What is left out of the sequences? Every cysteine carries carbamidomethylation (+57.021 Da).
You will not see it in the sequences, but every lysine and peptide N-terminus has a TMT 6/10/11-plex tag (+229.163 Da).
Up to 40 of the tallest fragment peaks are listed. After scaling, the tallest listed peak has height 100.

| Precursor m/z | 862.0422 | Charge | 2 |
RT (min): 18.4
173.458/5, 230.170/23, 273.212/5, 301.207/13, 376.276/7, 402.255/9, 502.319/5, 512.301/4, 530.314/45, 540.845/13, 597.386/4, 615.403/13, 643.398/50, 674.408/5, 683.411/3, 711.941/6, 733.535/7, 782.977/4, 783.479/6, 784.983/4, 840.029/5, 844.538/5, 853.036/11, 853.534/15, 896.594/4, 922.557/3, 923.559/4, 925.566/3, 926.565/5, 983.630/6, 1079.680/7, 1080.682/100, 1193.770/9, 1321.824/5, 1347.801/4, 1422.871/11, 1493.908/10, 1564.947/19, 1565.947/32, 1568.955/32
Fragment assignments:
230.170 intact tag
273.212 a1+
301.207 b1+
376.276 y1+
402.255 b2+
502.319 a3+
512.301 b3-H2O+
530.314 b3+
540.845 y5++
597.386 y6++
615.403 a4+
643.398 b4+
674.408 b8++
711.941 y8++
733.535 y2+
853.036 parent-H2O++
853.534 parent-NH3++
896.594 y3+
983.630 y4+
1080.682 y5+
1193.770 y6+
1321.824 y7+
1347.801 b8+
1422.871 y8+
Best candidate: ATQIPSYKK (confidence 99%)
Modifications: only the fixed ones
Precursor mass error: +2.9 ppm
Explained intensity: 71%
Cleavages seen: 8 of 8
From protein: Prostatic acid phosphatase (ACP3, P15309)

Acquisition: The material is from Homo sapiens. Experimental condition: material: sperm from semen; clinical group: normal. For digestion, trypsin was used. MS instrument: Orbitrap Fusion | fragmentation: HCD.